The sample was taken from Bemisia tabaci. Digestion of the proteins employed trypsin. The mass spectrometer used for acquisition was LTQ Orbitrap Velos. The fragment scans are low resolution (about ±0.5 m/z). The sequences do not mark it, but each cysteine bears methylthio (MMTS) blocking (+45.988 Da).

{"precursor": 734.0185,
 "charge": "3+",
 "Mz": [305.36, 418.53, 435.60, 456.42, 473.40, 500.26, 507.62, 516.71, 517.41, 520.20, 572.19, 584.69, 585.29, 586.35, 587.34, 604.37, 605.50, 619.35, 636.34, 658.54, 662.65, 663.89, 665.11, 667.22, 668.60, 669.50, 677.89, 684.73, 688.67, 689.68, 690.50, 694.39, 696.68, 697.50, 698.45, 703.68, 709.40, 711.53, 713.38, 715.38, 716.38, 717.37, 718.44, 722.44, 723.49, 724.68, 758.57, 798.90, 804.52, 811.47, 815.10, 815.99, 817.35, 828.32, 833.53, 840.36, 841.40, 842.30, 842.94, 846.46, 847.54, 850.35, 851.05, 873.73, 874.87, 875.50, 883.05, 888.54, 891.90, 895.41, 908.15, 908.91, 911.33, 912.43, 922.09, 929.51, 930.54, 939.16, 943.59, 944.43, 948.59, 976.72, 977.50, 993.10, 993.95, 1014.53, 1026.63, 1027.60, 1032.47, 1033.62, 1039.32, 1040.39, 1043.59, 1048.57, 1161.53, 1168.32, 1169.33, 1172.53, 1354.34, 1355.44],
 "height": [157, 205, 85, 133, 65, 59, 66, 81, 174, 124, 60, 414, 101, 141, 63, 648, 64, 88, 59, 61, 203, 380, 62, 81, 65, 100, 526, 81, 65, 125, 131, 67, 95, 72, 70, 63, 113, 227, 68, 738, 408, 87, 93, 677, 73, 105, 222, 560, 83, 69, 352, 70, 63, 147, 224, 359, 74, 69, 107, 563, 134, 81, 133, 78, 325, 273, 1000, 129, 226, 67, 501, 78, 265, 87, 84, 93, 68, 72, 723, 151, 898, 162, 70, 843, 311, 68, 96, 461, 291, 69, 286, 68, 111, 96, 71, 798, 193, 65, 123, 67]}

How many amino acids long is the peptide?
19 residues long.

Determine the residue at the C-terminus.
Lysine, i.e. K.

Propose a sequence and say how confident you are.
#1 NPQQDQEAQEWIESVLGTK (99%)

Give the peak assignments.
m/z 883.05: b15-H2O++
m/z 948.59: b16++
m/z 1168.32: b10
m/z 604.37: y6
m/z 846.46: y8
m/z 798.90: b13++
m/z 677.89: b11++
m/z 1027.60: b18++
m/z 584.69: b10++
m/z 840.36: b7
m/z 1032.47: y9
m/z 1039.32: b9
m/z 911.33: b8
m/z 891.90: b15++
m/z 833.53: b14-H2O++
m/z 1169.33: b10 isotope
m/z 517.41: y5
m/z 305.36: y3
m/z 586.35: y6-H2O
m/z 847.54: y8 isotope
m/z 520.20: b9++
m/z 1354.34: b11
m/z 1043.59: y18++
m/z 912.43: b8 isotope
m/z 922.09: y16-H2O++
m/z 516.71: y9++
m/z 841.40: b7 isotope
m/z 1161.53: y10
m/z 1033.62: y9 isotope
m/z 1014.53: y9-H2O
m/z 1040.39: b9 isotope
m/z 1355.44: b11 isotope
m/z 605.50: y6 isotope
m/z 500.26: y5-NH3
m/z 636.34: y11-H2O++

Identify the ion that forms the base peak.
The signal at m/z 883.05 is annotated b15-H2O++: the first 15 residues (NPQQDQEAQEWIESV), charge 2+ after loss of water.

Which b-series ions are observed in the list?
b7, b8, b9, b10, b11, b13, b15, b16 and b18.

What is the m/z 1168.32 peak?
m/z: 1168.32 | Ion: b10 | Description: the first 10 residues (NPQQDQEAQE), charge 1+

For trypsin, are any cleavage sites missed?
None present.